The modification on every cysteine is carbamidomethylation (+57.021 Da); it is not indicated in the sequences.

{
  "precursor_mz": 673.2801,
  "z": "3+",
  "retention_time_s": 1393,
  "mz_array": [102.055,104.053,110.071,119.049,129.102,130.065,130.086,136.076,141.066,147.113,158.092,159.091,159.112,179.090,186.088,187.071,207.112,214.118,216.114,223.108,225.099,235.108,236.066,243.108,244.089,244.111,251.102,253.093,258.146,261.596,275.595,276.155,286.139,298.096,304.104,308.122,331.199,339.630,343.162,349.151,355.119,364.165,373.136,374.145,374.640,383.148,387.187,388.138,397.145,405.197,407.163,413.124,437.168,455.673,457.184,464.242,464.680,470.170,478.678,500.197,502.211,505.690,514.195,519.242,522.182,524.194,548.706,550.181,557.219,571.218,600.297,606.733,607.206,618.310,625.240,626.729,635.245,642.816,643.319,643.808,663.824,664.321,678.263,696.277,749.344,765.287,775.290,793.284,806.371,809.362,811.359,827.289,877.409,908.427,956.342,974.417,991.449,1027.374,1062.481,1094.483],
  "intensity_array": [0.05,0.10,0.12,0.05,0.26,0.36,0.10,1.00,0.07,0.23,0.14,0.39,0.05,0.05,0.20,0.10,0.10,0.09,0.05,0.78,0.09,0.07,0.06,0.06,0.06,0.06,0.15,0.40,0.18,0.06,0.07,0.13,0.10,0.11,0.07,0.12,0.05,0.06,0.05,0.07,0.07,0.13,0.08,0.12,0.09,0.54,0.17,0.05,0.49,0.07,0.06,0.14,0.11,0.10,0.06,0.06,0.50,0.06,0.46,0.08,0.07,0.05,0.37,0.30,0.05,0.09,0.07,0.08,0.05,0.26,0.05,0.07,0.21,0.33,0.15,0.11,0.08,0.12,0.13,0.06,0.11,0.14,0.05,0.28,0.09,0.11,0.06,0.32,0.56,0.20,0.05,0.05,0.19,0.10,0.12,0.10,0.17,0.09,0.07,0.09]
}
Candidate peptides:
* DHCHGWYANAGMVNEEK - almost certain
Modified residues: only the fixed ones
Intensity explained: 61%
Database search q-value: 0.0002
Protein: Complement C4 (LOC106573398, A0ABM3EVL7)
Organism: Salmo salar
Observed mass: 2016.818 Da
Order not shown by the fragments: D1-H2
Ions assigned: 102.055 imm(E), 104.053 imm(M), 110.071 imm(H), 129.102 y1-H2O, 130.086 y1-NH3, 136.076 imm(Y), 147.113 y1, 158.092 internal AN-CO, 159.091 imm(W), 186.088 internal AN, 207.112 internal YA-CO, 214.118 internal VN, 225.099 a2, 235.108 internal YA, 243.108 internal NAG, 253.093 b2, 258.146 y2-H2O, 275.595 b4 2+, 276.155 y2, 298.096 internal HC, 304.104 b5 2+, 343.162 internal VNE, 349.151 internal YAN, 355.119 internal CHG, 373.136 internal NEE, 387.187 y3-H2O, 388.138 b6-H2O 2+, 397.145 b6 2+, 405.197 y3, 413.124 b3, 478.678 b7 2+, 502.211 y4-NH3, 514.195 b8 2+, 519.242 y4, 550.181 b4, 571.218 b9 2+, 600.297 y5-H2O, 606.733 b10 2+, 607.206 b5, 618.310 y5, 626.729 b11-NH3 2+, 635.245 b11 2+, 749.344 y6, 765.287 a6, 793.284 b6, 806.371 y7, 877.409 y8, 956.342 b7, 974.417 y9-NH3, 991.449 y9, 1027.374 b8, 1062.481 y10

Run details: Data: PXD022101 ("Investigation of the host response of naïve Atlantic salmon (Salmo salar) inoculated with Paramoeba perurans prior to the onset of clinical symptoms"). The specimen is from Salmo salar. Conditions of this sample: material: blood serum. Digest: trypsin. Instrument: Q Exactive, HCD.